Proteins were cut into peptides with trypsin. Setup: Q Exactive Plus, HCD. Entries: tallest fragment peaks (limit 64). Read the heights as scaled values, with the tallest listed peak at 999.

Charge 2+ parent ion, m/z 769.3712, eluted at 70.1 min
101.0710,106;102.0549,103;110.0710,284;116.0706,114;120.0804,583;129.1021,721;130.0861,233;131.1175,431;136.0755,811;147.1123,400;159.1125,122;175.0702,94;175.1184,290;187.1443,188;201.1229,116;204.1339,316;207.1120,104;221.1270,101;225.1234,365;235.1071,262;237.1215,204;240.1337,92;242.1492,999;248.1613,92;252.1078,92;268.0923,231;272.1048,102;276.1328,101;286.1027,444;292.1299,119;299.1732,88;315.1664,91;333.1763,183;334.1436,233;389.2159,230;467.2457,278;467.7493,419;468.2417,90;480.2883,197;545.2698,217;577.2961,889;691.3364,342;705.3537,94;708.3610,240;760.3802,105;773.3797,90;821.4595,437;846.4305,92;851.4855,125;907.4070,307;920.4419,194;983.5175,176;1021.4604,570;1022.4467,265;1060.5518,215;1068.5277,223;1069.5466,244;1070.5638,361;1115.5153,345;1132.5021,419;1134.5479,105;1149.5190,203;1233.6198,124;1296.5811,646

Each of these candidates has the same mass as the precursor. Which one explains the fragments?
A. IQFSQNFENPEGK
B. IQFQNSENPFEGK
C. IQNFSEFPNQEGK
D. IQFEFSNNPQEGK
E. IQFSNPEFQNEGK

B fits best.

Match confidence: 99%
What each peak is: y1 147.11, y2 204.13, y3 333.18, y5 577.30, y6 691.34, y8 907.41, y9 1021.46, y10 1149.52, y11 1296.58, b2 242.15, b3 389.22, y1-H2O 129.10, y1-NH3 130.09, y3-H2O 315.17, b2-NH3 225.12, immonium Q 101.07, immonium E 102.05, immonium F 120.08